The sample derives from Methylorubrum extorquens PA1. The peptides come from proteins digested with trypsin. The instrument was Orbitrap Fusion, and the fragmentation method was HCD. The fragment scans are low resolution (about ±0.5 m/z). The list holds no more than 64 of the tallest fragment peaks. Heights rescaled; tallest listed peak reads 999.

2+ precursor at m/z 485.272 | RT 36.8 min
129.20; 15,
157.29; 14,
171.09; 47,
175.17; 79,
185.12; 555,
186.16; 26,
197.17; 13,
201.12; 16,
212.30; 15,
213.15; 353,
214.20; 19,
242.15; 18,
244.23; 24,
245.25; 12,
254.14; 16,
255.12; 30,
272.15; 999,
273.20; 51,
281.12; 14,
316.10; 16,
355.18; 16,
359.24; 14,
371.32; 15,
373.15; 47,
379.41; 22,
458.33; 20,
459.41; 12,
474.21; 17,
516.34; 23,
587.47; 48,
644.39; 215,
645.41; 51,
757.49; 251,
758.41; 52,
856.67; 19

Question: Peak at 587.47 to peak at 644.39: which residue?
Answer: Delta = 56.92; match: glycine (G) (residue mass 57.02).

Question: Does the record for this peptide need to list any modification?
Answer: No.

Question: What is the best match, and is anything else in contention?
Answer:
#1 IVIGAEDPR - 0.99

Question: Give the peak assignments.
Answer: y1 (175.17); a2 (185.12); b2 (213.15); y2-NH3 (255.12); y2 (272.15); y7(2+) (379.41); y4 (516.34); y5 (587.47); y6 (644.39); y6 isotope (645.41); y7 (757.49); y7 isotope (758.41)

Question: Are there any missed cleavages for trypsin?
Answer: No missed cleavages.

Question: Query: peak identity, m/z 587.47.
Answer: Peak m/z 587.47 -> y5: the last 5 residues (AEDPR), charge 1+.

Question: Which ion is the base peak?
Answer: You are looking at y2 at m/z 272.15, which corresponds to the last 2 residues (PR), charge 1+.